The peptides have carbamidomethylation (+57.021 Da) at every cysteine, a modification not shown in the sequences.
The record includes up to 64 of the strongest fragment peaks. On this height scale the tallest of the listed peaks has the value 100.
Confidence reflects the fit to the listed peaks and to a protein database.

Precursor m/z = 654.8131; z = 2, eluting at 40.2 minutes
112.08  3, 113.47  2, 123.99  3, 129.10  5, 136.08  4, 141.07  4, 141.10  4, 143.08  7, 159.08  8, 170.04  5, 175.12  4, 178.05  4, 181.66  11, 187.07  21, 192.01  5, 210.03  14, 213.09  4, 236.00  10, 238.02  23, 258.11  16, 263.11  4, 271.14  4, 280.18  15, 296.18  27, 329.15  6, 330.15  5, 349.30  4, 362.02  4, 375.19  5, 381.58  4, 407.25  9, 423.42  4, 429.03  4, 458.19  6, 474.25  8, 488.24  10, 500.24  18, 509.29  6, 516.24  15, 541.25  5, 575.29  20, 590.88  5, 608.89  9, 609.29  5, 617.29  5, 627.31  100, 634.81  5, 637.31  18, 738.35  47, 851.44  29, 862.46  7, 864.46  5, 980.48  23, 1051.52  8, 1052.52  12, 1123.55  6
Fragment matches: 175.12 y1 | 474.25 y4 | 575.29 y5 | 738.35 y6 | 851.44 y7 | 980.48 y8 | 1051.52 y9 | 187.07 b2 | 258.11 b3 | 329.15 b4 | 458.19 b5 | 159.08 a2 | 136.08 Y immonium
Candidate: GEAAEIYTQNGR [99%]
Formula: C54H85N17O21
Error: +0.8 ppm
Matched intensity: 32%
Bond coverage: 8 of 11
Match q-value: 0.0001
Protein: Conserved protein (Rv3688c, I6X831)
Taxon: Mycobacterium tuberculosis
Observed mass: 1307.612 Da
Residues the ladder does not order: G1-E2, Q9-G11

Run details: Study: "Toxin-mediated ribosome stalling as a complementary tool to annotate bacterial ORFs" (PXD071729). This sample is of Mycobacterium tuberculosis H37Rv origin. The digesting enzyme was trypsin. Run on Orbitrap Eclipse.